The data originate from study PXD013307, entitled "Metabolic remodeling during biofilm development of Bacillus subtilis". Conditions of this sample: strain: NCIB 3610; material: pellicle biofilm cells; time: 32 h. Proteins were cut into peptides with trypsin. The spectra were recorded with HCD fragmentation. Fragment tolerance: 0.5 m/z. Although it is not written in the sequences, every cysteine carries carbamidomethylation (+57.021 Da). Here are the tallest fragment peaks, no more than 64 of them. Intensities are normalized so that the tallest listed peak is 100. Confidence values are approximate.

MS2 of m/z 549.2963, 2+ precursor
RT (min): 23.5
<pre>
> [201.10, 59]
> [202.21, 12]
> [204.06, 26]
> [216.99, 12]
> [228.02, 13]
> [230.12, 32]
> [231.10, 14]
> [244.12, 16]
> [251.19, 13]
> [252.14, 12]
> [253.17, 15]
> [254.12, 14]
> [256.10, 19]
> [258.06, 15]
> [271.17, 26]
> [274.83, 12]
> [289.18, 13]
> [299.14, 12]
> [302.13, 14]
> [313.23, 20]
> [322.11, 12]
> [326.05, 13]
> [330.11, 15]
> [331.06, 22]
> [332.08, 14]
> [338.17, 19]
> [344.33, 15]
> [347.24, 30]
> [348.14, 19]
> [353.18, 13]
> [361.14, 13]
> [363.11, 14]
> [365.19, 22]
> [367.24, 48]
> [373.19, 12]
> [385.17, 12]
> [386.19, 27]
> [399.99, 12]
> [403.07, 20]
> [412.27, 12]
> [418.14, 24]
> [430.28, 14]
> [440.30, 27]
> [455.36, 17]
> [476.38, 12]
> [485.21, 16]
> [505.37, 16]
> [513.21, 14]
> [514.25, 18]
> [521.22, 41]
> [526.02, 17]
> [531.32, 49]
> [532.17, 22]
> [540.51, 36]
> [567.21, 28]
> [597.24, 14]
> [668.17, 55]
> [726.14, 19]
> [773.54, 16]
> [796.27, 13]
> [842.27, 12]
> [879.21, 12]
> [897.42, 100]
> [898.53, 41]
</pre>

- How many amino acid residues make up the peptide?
  A total of 10 residues.

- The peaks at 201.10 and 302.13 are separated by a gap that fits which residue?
  The two peaks differ by 101.03; this matches threonine (T), residue mass 101.05.

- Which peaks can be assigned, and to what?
  y2 +GK at 204.06, y3 +Y at 367.24, y5 +SL at 567.21, y6 +T at 668.17, y7 +Q at 796.27, y8 +T at 897.42, b2 +TV at 201.10, b3 +T at 302.13, b4 +Q at 430.28, b5 +T at 531.32, b4-H2O at 412.27, b5-H2O at 513.21, b5-NH3 at 514.25, parent-H2O++ at 540.51, b5 isotope at 532.17, y8 isotope at 898.53

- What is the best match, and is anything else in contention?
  {"TVTQTSLYGK": "99%"}